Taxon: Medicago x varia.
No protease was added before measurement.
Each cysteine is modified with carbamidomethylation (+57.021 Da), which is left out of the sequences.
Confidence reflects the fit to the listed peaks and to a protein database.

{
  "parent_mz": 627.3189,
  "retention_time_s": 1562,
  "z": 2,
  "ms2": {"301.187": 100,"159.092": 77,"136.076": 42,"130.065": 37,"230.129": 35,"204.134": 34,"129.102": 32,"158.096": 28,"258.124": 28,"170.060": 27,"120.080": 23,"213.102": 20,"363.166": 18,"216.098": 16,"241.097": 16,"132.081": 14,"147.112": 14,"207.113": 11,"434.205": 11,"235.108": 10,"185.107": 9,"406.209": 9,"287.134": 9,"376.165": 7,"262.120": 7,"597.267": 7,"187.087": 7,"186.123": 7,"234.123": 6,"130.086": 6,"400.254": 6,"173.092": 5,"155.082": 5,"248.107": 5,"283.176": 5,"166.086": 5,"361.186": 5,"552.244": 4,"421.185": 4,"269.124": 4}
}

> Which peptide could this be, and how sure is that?
- WAYATNFVPGK, probability 99%

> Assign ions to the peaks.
[(120.08, "imm. F"), (129.10, "y(1)-H2O"), (130.09, "y(1)-NH3"), (136.08, "imm. Y"), (147.11, "y(1)"), (155.08, "internal PG"), (159.09, "imm. W"), (173.09, "internal AT"), (186.12, "y(2)-H2O"), (204.13, "y(2)"), (207.11, "internal AY-CO"), (216.10, "internal TN"), (230.13, "a(2)"), (234.12, "internal NF-CO"), (235.11, "internal AY"), (258.12, "b(2)"), (262.12, "internal NF"), (269.12, "internal ATN-H2O"), (283.18, "y(3)-H2O"), (287.13, "internal ATN"), (301.19, "y(3)"), (361.19, "internal NFV"), (363.17, "internal TNF"), (400.25, "y(4)"), (421.19, "b(3)"), (434.21, "internal ATNF")]

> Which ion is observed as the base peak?
The peak at m/z 301.187 comes from y(3), that is, the last 3 residues (PGK), charge 1+.

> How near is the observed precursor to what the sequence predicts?
Using the theoretical m/z of 627.3193, one obtains an error of -0.6 ppm.

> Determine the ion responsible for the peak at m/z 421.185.
Assignment for m/z 421.185: b(3), i.e. the first 3 residues (WAY), charge 1+.

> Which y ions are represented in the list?
y1, y2, y3 and y4.